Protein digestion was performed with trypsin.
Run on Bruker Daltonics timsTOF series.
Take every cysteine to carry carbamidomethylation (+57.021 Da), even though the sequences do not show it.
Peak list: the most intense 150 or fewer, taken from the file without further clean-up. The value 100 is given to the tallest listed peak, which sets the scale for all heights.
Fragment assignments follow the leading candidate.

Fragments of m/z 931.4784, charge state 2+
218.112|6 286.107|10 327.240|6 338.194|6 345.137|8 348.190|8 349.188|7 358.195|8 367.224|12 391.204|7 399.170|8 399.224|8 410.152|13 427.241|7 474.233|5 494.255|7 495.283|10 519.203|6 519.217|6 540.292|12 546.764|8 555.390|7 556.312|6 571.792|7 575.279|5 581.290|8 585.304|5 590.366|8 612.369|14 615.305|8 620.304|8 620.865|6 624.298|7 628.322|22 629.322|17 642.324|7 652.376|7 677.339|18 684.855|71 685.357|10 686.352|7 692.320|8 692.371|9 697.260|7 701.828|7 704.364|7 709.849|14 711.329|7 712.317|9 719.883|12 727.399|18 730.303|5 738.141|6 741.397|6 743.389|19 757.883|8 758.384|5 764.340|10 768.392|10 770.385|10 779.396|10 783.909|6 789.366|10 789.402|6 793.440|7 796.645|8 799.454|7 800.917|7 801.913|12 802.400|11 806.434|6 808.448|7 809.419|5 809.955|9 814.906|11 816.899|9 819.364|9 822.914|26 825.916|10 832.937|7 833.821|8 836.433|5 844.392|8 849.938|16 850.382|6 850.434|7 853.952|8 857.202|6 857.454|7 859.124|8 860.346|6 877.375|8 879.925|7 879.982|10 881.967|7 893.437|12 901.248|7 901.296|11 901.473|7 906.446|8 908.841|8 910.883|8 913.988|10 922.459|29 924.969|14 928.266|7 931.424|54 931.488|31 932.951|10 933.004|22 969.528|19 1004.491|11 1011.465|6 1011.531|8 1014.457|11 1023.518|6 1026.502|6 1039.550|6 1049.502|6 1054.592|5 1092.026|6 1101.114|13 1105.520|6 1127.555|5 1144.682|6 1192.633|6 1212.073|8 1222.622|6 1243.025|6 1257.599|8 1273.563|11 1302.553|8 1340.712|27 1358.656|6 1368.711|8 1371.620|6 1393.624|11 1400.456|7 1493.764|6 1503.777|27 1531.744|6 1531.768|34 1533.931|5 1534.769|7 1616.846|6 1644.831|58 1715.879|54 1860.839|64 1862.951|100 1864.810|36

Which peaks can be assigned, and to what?
218.112 y2; 348.190 int YIA; 494.255 y4; 612.369 b5; 628.322 b11++; 684.855 b12++; 685.357 b12++ isotope; 704.364 y6-NH3; 727.399 b6; 757.883 b13-NH3++; 758.384 b13-NH3++ isotope; 801.913 y14-H2O++; 802.400 y14-NH3++; 822.914 b14++; 849.938 b15-NH3++; 850.434 b15-NH3++ isotope; 893.437 y8; 922.459 p-H2O++; 969.528 b8; 1340.712 a12; 1368.711 b12; 1503.777 a13; 1531.768 b13; 1616.846 a14; 1644.831 b14; 1715.879 b15

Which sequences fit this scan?
LQELKDELGDNLYIAQ
Confidence: almost certain, 99%

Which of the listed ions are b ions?
b5, b6, b8, b11, b12, b13, b14 and b15.